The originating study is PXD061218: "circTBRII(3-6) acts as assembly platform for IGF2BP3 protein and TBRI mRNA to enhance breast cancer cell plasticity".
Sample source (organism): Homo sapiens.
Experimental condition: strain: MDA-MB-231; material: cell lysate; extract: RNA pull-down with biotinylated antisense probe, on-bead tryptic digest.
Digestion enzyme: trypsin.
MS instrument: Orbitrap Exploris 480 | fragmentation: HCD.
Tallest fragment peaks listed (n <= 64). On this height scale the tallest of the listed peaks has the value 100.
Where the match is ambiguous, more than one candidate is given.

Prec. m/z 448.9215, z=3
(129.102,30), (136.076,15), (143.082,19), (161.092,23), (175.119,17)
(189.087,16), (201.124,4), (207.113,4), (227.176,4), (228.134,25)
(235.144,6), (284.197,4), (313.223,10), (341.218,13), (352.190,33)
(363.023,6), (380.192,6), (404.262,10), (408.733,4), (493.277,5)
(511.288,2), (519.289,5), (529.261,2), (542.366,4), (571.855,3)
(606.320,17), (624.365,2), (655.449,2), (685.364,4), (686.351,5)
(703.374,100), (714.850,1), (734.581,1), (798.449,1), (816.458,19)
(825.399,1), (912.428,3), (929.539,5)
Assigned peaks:
| m/z | ion |
|---|---|
| 703.37 | y6 |
| 352.19 | y6 2+ |
| 228.13 | internal GGL |
| 161.09 | a2 |
| 816.46 | y7 |
| 175.12 | y1 |
| 606.32 | y5 |
| 189.09 | b2 |
| 341.22 | internal GGLL |
| 404.26 | y3 |
| 519.29 | y4 |
| 929.54 | y8 |
| 686.35 | y6-NH3 |
| 284.20 | internal GLL |
| 408.73 | y7 2+ |
| 685.36 | y6-H2O |
| 227.18 | internal LL |
| 511.29 | b6-H2O |
| 529.26 | internal PSDTK |
| 798.45 | y7-H2O |
Possible sequences:
1) STGGLLLPSDTKR: 0.99
PTMs: none; Chemical formula: C57H101N17O20; Share of listed intensity explained: 72%; Protein: X-ray repair cross-complementing protein 6 (XRCC6, P12956); Organism: Homo sapiens; Neutral mass: 1343.743 Da; Termini: one end was not made by the enzyme